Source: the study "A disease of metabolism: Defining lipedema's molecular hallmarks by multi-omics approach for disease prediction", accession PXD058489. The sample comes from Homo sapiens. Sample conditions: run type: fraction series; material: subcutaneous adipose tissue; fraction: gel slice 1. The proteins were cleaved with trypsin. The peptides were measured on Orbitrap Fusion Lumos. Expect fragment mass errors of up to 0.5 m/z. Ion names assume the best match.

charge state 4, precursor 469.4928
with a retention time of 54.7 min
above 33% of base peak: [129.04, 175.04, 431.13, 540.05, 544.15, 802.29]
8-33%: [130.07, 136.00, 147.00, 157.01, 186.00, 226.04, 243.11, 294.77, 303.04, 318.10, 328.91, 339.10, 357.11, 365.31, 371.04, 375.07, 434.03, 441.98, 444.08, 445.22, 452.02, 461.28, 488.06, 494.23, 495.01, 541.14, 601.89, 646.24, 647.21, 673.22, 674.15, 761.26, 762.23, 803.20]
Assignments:
- 157.01: y1-H2O
- 175.04: y1
- 303.04: y2
- 431.13: y3
- 444.08: b4
- 494.23: y8^2+
- 544.15: y4
- 601.89: b11^2+
- 673.22: y5
- 674.15: b6
- 802.29: y6
- 803.20: y6 iso1
Possible peptides: {"KLSDDN[Deamidated]TIGKEEIQQR": "85%", "something unlisted": "15%"}
Modifications: deamidation on N6
Precursor error: +2.1 ppm
Share of listed intensity explained: 34%
Backbone bonds with an ion: 9 of 15
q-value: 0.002
Measured neutral mass: 1873.942 Da